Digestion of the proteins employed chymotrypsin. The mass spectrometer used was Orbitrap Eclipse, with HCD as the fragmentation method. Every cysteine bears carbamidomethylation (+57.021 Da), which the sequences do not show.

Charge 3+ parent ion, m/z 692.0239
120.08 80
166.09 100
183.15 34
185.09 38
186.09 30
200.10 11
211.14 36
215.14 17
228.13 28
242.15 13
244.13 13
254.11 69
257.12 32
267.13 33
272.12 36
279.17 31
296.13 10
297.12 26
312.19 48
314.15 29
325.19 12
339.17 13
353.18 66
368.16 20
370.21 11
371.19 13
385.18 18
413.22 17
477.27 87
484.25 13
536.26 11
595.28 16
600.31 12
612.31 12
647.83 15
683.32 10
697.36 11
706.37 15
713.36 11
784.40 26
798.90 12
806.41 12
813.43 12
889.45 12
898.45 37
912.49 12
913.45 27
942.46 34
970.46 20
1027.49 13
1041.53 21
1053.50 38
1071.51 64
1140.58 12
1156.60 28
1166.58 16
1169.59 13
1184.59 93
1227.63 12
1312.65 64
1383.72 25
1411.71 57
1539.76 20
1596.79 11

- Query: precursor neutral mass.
  A neutral mass of 2073.050 Da follows from (m/z − 1.00728) × 3.

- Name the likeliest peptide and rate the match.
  {"[Acetyl]-AASVEQREGTIQVQGQALF": "near certain, 99%"}

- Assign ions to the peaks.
  166.09 y1 | 279.17 y2 | 185.09 b2 | 272.12 b3 | 371.19 b4 | 784.40 b7 | 913.45 b8 | 970.46 b9 | 1071.51 b10 | 536.26 b10^2 | 1184.59 b11 | 1312.65 b12 | 1411.71 b13 | 706.37 b13^2 | 1539.76 b14 | 1596.79 b15 | 798.90 b15^2 | 898.45 b17^2 | 254.11 b3-H2O | 353.18 b4-H2O | 1053.50 b10-H2O | 1166.58 b11-H2O | 647.83 b12-H2O^2 | 697.36 b13-H2O^2 | 889.45 b17-H2O^2 | 244.13 a3 | 942.46 a9 | 1156.60 a11 | 1383.72 a13 | 186.09 internal QG | 200.10 internal QA | 215.14 internal TI | 228.13 internal QV | 242.15 internal IQ | 257.12 internal GQA | 314.15 internal QGQ | 370.21 internal GQAL | 385.18 internal QGQA | 413.22 internal QVQG | 120.08 Imm-F